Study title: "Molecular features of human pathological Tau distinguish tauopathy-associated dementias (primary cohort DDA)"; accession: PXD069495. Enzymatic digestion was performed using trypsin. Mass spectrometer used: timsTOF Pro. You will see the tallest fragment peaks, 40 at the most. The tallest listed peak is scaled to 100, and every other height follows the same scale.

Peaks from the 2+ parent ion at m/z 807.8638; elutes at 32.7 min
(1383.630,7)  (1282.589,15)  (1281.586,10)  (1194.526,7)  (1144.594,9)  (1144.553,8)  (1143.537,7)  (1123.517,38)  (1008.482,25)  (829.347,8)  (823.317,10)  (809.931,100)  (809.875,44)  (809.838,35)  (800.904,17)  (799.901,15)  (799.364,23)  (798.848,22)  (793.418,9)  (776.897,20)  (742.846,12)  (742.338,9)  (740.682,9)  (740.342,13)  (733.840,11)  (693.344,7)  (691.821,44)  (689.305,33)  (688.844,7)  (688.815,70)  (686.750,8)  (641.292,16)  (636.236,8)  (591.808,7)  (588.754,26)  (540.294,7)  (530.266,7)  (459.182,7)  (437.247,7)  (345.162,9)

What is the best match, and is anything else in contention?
{"MTTSADTDVDTSKDK": "very high"}

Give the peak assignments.
641.29 = y12 2+, 691.82 = y13 2+, 693.34 = y6, 742.34 = y14 2+, 742.85 = y14 2+ M+1, 823.32 = b8, 1008.48 = y9, 1123.52 = y10, 1281.59 = y12, 1282.59 = y12 M+1

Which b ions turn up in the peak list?
b8.